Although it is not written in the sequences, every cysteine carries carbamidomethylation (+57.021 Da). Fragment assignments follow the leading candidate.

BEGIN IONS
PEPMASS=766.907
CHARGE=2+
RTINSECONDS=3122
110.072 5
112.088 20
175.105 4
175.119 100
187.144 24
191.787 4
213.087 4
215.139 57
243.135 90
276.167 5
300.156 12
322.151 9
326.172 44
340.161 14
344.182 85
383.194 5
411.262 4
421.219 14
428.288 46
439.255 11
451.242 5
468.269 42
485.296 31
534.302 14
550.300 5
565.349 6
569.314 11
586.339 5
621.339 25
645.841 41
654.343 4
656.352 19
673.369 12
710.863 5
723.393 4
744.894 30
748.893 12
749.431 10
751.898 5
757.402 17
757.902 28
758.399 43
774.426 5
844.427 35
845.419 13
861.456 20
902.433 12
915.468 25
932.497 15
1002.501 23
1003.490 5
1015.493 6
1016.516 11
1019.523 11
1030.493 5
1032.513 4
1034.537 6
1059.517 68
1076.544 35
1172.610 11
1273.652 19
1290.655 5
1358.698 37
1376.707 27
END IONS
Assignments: [(112.088, "Imm-R-NH3"), (175.119, "y1"), (215.139, "a2"), (243.135, "b2"), (326.172, "b3-H2O"), (344.182, "b3"), (439.255, "b4-H2O"), (468.269, "y4-NH3"), (485.296, "y4"), (569.314, "y5-NH3"), (586.339, "y5"), (645.841, "y13++"), (654.343, "b7-H2O"), (656.352, "y6-NH3"), (673.369, "y6"), (757.402, "y7-NH3"), (757.902, "prec-H2O++"), (758.399, "prec-NH3++"), (774.426, "y7"), (844.427, "y8-NH3"), (861.456, "y8"), (915.468, "y9-NH3"), (932.497, "y9"), (1002.501, "y10-NH3"), (1019.523, "y10"), (1030.493, "b11-H2O"), (1059.517, "y11-NH3"), (1076.544, "y11"), (1172.610, "y12-NH3"), (1273.652, "y13-NH3"), (1358.698, "b14")]
Candidate peptides: {"LETLGSASTSTPGRR": 0.99}
PTMs: none
Calculated mass: 1531.7954 Da
Cleavages seen: 11 of 14
Protein match: Sororin (CDCA5, Q96FF9)
Organism: Homo sapiens
Measured neutral mass: 1531.799 Da
Order not shown by the fragments: L1-E2, P12-R14

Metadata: Species: Homo sapiens. Experimental condition: strain: HEK293T; material: cells; method: Q Exactive, data-dependent MS/MS. Proteolysis was carried out with trypsin. The data were collected using HCD fragmentation.